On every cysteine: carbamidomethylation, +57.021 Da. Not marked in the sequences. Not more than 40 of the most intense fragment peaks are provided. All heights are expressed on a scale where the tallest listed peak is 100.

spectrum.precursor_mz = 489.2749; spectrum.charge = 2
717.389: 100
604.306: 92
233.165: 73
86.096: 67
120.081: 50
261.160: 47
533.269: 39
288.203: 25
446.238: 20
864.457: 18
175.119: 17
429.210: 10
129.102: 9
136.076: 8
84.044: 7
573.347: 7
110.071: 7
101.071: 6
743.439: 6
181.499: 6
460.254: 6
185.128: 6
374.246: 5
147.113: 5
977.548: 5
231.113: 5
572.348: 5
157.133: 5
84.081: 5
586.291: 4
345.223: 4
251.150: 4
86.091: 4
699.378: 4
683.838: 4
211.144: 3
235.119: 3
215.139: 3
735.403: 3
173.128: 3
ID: LFIASPSSR (confident)
Formula: C44H72N12O13 | Calculated mass: 976.5342 Da | Mass error: +1.1 ppm | Explained intensity: 80% | Organism: Toxoplasma gondii | Measured neutral mass: 976.535 Da | Order not shown by the fragments: P6-S8
Annotated peaks: 175.119: y1 | 446.238: y4 | 533.269: y5 | 604.306: y6 | 717.389: y7 | 864.457: y8 | 261.160: b2 | 374.246: b3 | 429.210: y4-NH3 | 586.291: y6-H2O | 699.378: y7-H2O | 233.165: a2 | 977.548: precursor | 157.133: internal-IA-CO | 185.128: internal-IA | 86.096: L/I immonium | 120.081: F immonium

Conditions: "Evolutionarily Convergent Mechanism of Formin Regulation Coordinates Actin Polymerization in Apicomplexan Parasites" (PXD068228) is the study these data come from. Species sampled: Toxoplasma gondii ME49. The study asks how formin 1 (FRM1) in Toxoplasma gondii is positioned at the parasite apex and regulated during the switch from intracellular replication to motility. Proteins bound to beads, likely co-purifying with FRM1, were identified by mass spectrometry; this revealed a complex with a protein methyltransferase. Sample conditions: strain: ME49; extract: in-gel tryptic digest. The protease used was trypsin. Instrument | Orbitrap Eclipse.